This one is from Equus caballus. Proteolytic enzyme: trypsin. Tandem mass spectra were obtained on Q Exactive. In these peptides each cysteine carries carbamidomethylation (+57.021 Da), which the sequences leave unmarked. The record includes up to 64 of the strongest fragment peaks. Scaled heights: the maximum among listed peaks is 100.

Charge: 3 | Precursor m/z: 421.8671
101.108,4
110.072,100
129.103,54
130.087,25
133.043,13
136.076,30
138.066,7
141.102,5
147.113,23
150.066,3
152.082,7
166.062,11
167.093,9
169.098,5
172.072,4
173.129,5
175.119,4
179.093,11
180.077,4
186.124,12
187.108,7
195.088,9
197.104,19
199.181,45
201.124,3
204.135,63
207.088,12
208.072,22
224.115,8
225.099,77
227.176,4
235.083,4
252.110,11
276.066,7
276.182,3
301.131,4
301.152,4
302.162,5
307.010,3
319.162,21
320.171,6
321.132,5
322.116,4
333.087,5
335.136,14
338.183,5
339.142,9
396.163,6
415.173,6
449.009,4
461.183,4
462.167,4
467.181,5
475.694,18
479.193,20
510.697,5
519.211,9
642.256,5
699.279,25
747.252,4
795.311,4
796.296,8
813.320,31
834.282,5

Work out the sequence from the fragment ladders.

A precursor at m/z 421.8671 with charge 3+ means a neutral mass of 1262.579 Da.

y ladder, read from the C-terminal end, beginning with water plus a proton (19.018):
y1 147.113: +128.095 = K
y2 204.135: +57.022 = G
y3 319.162: +115.027 = D
y4 479.193: +160.031 = C(+57.02)
y5 642.256: +163.063 = Y
y6 699.279: +57.023 = G
y7 813.320: +114.041 = N
Final y -> MH+: 450.27 = a gap, not read here

Reading, N- to C-terminus: <450.27>NGYCDGK (unresolved stretches are given as masses).

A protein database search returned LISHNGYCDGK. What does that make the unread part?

LISH accounts for the 450.27 gap (calc. 450.259).
Whole peptide: calculated 1262.571 Da, measured 1262.579.

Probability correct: 99%
Peak labels: 110.07: imm. H, 225.10: internal SH, 204.14: y2, 129.10: y1-H2O, 199.18: a2, 813.32: y7, 136.08: imm. Y, 699.28: y6, 130.09: y1-NH3, 147.11: y1, 319.16: y3, 479.19: y4, 197.10: internal SH-CO, 475.69: y8^2, 335.14: internal NGY, 133.04: imm. C(cam), 207.09: internal SH-H2O, 186.12: y2-H2O, 252.11: internal HN, 519.21: y9^2, 339.14: internal SHN, 796.30: y7-NH3, 224.12: internal HN-CO, 187.11: y2-NH3, 276.07: internal CD, 396.16: internal SHNG, 320.17: internal ISH-H2O, 467.18: y8-NH3^2, 333.09: internal CDG, 338.18: internal ISH, 173.13: internal IS-CO, 510.70: y9-NH3^2, 642.26: y5, 321.13: internal SHN-H2O, 172.07: internal NG, 101.11: imm. K, 461.18: y4-H2O, 227.18: b2, 462.17: y4-NH3, 301.15: y3-H2O, 795.31: y7-H2O, 201.12: internal IS